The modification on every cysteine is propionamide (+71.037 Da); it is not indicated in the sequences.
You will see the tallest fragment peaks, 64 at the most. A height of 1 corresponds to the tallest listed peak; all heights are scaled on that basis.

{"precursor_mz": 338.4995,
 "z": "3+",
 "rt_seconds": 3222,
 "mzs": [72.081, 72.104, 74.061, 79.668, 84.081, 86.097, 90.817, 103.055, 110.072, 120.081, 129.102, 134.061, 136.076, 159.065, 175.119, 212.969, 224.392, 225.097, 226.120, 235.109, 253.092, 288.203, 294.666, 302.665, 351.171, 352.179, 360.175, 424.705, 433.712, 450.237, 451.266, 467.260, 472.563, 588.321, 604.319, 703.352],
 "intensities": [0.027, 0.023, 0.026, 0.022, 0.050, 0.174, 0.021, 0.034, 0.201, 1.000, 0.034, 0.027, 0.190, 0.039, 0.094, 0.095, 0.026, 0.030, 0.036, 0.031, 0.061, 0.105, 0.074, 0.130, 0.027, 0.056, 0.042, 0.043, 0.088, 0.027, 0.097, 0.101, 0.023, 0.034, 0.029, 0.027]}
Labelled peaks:
ion	m/z
y1 +R	175.119
y2 +I	288.203
y3 +Y	451.266
y4 +H(ox)	604.319
y4(2+)	302.665
y5(2+) +D	360.175
y6(2+) +F	433.712
y5-H2O(2+)	351.171
y6-H2O(2+)	424.705
Imm-L/I	86.097
Imm-H	110.072
Imm-F	120.081
Imm-Y	136.076
Putative IDs:
* FFDH(ox)YIR	55%

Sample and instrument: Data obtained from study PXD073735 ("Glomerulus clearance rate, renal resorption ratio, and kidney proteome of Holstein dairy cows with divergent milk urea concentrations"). The specimen is from Bos taurus. The sample: strain: German Holstein; material: kidney cortex and medulla; medium: total mixed ration, 15% crude protein. For digestion, trypsin was used. The instrument was Q Exactive HF.